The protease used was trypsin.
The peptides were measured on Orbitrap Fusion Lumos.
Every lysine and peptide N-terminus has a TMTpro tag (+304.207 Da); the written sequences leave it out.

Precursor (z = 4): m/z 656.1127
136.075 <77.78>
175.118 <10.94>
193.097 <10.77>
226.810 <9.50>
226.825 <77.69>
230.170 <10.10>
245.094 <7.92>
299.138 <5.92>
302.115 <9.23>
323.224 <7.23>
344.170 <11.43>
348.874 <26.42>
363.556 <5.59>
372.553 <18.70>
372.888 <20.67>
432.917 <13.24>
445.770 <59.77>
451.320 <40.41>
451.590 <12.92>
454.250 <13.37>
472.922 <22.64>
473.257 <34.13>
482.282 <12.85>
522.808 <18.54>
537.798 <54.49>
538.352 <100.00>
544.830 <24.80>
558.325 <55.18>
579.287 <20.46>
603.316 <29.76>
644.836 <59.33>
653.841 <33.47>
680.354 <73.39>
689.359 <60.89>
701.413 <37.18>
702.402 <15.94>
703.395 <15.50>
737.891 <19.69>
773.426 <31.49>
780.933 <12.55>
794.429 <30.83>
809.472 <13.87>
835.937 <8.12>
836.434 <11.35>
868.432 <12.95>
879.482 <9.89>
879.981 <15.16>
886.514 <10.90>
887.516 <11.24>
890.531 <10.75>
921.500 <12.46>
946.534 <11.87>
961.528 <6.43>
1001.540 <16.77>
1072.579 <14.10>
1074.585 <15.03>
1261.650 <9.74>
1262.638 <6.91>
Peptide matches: {"LVEYHQMTAPLIGYYSK": "high"}
Chemical formula: C110[13C]14H191N23[15N]4O32S; Calculated mass: 2620.4220 Da; Precursor mass error: -0.1 ppm; Matched intensity: 49%; Bond coverage: 13 of 16; Observed mass: 2620.422 Da
Annotation:
* 538.352 = y2
* 136.075 = immonium Y
* 680.354 = b9-H2O++
* 689.359 = b9++
* 644.836 = b8-H2O++
* 537.798 = b6++
* 451.320 = y1
* 701.413 = y3
* 653.841 = b8++
* 794.429 = b11++
* 603.316 = b7++
* 737.891 = b10++
* 879.981 = b13++ isotope
* 1074.585 = b6
* 809.472 = b4
* 921.500 = y5
* 946.534 = b5
* 879.482 = b13++